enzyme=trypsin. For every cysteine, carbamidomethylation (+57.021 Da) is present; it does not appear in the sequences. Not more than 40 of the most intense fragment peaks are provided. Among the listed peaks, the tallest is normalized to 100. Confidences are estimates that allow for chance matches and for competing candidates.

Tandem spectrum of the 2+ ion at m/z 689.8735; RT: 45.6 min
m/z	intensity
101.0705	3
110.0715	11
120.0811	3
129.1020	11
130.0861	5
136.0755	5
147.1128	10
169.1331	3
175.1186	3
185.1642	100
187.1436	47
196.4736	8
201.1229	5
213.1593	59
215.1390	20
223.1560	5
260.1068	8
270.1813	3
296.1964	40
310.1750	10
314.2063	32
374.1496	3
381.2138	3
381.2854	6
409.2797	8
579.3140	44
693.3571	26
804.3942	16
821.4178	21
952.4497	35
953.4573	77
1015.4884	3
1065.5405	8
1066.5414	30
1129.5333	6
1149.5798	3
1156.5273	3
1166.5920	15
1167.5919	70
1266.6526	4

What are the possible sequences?
IVTIMQNPTAYK
Confidence: confident, 99%

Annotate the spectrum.
immonium Q (101.0705); y1-H2O (129.1020); y1-NH3 (130.0861); immonium Y (136.0755); y1 (147.1128); a2 (185.1642); int. TI-CO (187.1436); int. VT (201.1229); b2 (213.1593); int. TI (215.1390); int. MQ (260.1068); b3-H2O (296.1964); y2 (310.1750); b3 (314.2063); int. MQN (374.1496); y3 (381.2138); b4-H2O (409.2797); y5 (579.3140); y6 (693.3571); y7-NH3 (804.3942); y7 (821.4178); y8 (952.4497); y9 (1065.5405); y10-NH3 (1149.5798); y10 (1166.5920)

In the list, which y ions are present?
y1, y2, y3, y5, y6, y7, y8, y9 and y10.

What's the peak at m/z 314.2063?
That's b3 at m/z 314.2063, in other words the first 3 residues (IVT), charge 1+.

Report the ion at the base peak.
You are looking at a2 at m/z 185.1642, which corresponds to the first 2 residues (IV), charge 1+, minus CO.